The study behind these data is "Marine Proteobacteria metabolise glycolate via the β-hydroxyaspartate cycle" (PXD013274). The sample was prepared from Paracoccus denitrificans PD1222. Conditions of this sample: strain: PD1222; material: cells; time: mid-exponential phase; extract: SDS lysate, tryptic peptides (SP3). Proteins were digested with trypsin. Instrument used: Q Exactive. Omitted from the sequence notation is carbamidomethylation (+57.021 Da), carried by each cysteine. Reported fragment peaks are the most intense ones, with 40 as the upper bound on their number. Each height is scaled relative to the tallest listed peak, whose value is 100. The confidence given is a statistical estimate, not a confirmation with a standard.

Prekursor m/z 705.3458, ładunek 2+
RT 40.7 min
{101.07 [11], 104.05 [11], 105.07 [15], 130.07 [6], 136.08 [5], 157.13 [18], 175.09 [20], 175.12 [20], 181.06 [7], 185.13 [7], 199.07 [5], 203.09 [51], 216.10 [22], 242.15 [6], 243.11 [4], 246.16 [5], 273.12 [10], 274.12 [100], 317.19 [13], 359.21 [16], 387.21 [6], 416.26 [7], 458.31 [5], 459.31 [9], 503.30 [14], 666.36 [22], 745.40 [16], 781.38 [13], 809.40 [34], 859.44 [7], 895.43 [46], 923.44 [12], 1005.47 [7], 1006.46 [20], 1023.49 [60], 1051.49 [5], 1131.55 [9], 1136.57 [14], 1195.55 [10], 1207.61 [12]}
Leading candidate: MAAIQNDYSVAAR
Probability: 99%
Modified residues: none; Monoisotopic mass: 1408.6769 Da; Protein match: Tetratricopeptide TPR_2 repeat protein (Pden_0424, A1AZ44); Position in protein: 97-109; Species: Paracoccus denitrificans; Neutral mass: 1408.677 Da; Order not fixed by the main ion series: M1-A2
Fragment assignments: [(101.07, "immonium Q"), (104.05, "immonium M"), (136.08, "immonium Y"), (157.13, "int AI-CO"), (175.09, "a2+"), (175.12, "y1+"), (185.13, "int AI"), (203.09, "b2+"), (242.15, "int IQ"), (243.11, "int QN"), (246.16, "y2+"), (274.12, "b3+"), (317.19, "y3+"), (359.21, "a4+"), (387.21, "b4+"), (416.26, "y4+"), (503.30, "y5+"), (666.36, "y6+"), (781.38, "y7+"), (895.43, "y8+"), (1005.47, "y9-H2O+"), (1006.46, "y9-NH3+"), (1023.49, "y9+"), (1136.57, "y10+"), (1207.61, "y11+")]
Apparently also in the isolation window: SQGSQNPYNM[+15.9949]IR/2 at m/z 705.82, with b2+ 216.10, b3+ 273.12, y6+ 809.40, y7+ 923.44, y8+ 1051.49, y10+ 1195.55